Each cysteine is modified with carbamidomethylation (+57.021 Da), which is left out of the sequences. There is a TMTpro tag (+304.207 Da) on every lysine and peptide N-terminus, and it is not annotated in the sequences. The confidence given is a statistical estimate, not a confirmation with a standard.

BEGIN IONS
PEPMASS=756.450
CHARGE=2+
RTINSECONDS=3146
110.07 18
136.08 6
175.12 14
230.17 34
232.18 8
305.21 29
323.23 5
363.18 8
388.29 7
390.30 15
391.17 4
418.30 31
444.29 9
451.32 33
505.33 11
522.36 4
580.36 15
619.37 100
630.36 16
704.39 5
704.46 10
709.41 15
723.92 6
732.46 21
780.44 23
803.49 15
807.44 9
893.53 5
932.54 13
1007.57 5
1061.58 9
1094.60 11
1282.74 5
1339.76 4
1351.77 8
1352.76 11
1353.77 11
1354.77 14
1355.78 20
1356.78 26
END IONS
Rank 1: LSNIAEEK, probability 0.99
Modifications: only the fixed ones
Molecular formula: C54[13C]14H116N12[15N]4O21
Explained intensity: 59%
Cleavages seen: 7 of 7
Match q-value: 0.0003
Precursor neutral mass: 1510.885 Da
Stretches of unproven order: none
Matched peaks:
451.32  y1
580.36  y2
709.41  y3
780.44  y4
893.53  y5
1007.57  y6
1094.60  y7
418.30  b1
505.33  b2
619.37  b3
732.46  b4
803.49  b5
932.54  b6
1061.58  b7
390.30  a1
704.46  a4
305.21  intact tag

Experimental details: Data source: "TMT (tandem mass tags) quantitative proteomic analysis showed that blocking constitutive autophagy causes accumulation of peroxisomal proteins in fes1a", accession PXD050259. The specimen is from Arabidopsis thaliana. Conditions of this sample: material: seedlings; medium: MS solid medium. Enzymatic digestion was performed using trypsin. For these measurements the instrument was Q Exactive HF and fragmentation was done by HCD.